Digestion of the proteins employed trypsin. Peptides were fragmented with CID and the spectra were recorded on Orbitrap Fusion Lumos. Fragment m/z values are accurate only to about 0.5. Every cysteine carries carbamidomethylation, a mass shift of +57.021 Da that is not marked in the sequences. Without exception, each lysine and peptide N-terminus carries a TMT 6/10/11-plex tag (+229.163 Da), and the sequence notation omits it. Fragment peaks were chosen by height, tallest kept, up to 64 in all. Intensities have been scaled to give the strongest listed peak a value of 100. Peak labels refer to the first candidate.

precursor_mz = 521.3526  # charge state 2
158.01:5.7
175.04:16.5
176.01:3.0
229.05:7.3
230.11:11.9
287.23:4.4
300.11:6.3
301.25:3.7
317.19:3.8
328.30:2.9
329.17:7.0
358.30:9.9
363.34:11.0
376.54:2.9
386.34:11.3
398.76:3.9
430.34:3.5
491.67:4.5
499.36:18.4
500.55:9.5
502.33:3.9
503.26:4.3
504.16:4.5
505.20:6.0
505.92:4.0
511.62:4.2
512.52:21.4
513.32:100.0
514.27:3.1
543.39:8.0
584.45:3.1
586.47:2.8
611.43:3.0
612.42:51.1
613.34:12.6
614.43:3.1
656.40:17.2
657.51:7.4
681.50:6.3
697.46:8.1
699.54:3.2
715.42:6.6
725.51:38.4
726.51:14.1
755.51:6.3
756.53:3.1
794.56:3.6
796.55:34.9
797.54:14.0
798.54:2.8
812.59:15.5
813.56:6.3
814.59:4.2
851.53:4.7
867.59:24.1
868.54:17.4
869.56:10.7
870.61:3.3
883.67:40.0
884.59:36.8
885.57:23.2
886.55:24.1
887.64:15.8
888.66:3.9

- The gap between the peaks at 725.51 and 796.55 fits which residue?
  With a residue mass of 71.04, alanine (A) matches the gap of 71.04.

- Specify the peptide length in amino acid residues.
  Its length is 8 residues.

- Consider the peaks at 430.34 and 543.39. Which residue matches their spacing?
  Peak-to-peak difference 113.05; matches leucine or isoleucine (L/I), residue mass 113.08.

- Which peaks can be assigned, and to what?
  y1	175.04
y3	317.19
y4	430.34
y5	543.39
y6	656.40
y7	755.51
b1	287.23
b2	386.34
b3	499.36
b4	612.42
b5	725.51
b6	796.55
b7	867.59
y1-NH3	158.01
y2-NH3	229.05
y3-NH3	300.11
a2	358.30
a4	584.45
prec-H2O^2	512.52
prec-NH3^2	513.32
b4 M+1	613.34
y6 M+1	657.51
b5 M+1	726.51
y7 M+1	756.53
b6 M+1	797.54

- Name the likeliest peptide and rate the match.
  GVLLLAAR (very high)

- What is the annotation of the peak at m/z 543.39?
  At m/z 543.39 the ion is y5, which denotes the last 5 residues (LLAAR), charge 1+.

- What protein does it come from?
  Cofactor assembly of complex C subunit B (Synpcc7942_1673, Q31ML6), residues 178 to 185.

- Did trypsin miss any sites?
  Count: 0.